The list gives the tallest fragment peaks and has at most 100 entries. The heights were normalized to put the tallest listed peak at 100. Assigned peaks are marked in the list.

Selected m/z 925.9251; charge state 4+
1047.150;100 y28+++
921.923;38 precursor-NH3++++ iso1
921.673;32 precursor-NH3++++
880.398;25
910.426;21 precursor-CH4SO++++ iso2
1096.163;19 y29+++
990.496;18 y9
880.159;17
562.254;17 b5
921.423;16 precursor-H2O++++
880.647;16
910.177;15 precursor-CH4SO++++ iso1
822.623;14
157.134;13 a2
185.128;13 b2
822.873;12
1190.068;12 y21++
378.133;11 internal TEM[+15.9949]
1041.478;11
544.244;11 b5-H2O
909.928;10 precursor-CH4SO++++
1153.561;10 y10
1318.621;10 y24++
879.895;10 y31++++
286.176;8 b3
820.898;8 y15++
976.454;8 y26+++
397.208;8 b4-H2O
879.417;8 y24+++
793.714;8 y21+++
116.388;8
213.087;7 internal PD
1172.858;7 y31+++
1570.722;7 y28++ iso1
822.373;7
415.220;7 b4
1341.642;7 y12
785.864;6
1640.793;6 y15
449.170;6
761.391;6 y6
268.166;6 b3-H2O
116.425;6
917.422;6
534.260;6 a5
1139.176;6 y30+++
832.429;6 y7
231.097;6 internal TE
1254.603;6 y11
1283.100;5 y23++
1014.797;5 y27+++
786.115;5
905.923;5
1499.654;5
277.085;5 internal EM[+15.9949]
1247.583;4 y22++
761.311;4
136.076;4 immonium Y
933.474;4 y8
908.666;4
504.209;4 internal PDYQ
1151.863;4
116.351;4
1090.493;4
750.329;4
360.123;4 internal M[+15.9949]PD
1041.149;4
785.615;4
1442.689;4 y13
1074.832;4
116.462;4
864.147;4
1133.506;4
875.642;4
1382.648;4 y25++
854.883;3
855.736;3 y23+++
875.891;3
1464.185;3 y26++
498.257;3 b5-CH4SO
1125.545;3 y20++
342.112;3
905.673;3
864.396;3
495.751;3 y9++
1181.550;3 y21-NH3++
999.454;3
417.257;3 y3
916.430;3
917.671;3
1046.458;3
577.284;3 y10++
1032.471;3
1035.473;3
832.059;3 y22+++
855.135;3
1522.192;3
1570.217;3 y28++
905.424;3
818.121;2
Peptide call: ALTEM[+15.9949]PDYQAADERPNNQPTTSTYGTANTENRK 0.99
Molecular formula: C152H238N46O60S
Calculated mass: 3699.6707 Da
From protein: Condensin complex subunit dpy-26 (dpy-26, G5EGE9)
Protein's organism: Caenorhabditis elegans
Stretches of unproven order: A1-L2, R14-Q18, P19-T20, N28-E30, N31-K33

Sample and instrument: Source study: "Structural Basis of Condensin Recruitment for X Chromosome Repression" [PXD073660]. Derived from Caenorhabditis elegans. Sample conditions: treatment: BS3 cross-linking; dose: 0.5 mM BS3; extract: in-gel trypsin digest of cross-linked bands. The digest was prepared with trypsin. The experiment used Orbitrap Ascend as its mass spectrometer.